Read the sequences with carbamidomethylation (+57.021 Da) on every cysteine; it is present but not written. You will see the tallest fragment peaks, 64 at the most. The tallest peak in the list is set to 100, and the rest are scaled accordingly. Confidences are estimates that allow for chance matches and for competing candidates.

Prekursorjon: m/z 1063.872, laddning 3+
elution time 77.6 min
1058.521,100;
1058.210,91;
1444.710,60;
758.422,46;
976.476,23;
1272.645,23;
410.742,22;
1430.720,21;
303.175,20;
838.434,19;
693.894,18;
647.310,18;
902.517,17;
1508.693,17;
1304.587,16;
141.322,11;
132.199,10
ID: RAPLRPEVPEIQECPIAQESLESQEQR - 90%
PTMs: only the fixed ones
Calculated mass: 3188.5884 Da
Source protein: Gem-associated protein 7 (GEMIN7, Q9H840)
Organism: Homo sapiens
Neutral mass: 3188.594 Da
Order not fixed by the main ion series: R1-E7, V8-Q12, P15-I16, A17-E19, S20-E22, S23-E25, Q26-R27
Annotated peaks:
303.175 → y2
647.310 → y5
976.476 → y8
1304.587 → y11
410.742 → b7++
693.894 → b12++
758.422 → b13++
838.434 → b14++
902.517 → b8-NH3
1058.210 → prec-NH3+++

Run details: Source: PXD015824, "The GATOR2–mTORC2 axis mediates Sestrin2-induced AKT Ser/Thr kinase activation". Sample organism: Homo sapiens. The protease used was trypsin. Fragmentation: HCD; instrument: Orbitrap Fusion.